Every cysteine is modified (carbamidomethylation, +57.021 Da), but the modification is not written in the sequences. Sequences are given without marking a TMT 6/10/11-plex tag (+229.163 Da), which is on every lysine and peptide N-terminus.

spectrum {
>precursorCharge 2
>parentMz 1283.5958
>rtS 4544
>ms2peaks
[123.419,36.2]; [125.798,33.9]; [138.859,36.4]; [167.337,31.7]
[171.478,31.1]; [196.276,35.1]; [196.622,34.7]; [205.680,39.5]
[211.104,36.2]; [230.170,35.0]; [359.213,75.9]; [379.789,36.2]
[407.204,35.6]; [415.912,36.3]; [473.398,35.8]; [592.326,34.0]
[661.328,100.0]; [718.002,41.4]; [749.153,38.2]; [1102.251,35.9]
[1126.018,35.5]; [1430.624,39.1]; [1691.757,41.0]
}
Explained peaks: whole tag = 230.170; b1 = 359.213; y6 = 661.328
Shortlist: {"EPSSPGTDDVFTPGSSDSPSSQR": 0.60}
Neutral mass: 2565.177 Da

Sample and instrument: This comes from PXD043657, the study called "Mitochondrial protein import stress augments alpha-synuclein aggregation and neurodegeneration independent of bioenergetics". organism=Mus musculus. The sample: material: spinal cord, Triton X-100 insoluble fraction; extract: 0.5% Triton X-100 insoluble fraction. Cleaved with trypsin. Tandem mass spectra were obtained on Orbitrap Fusion Lumos.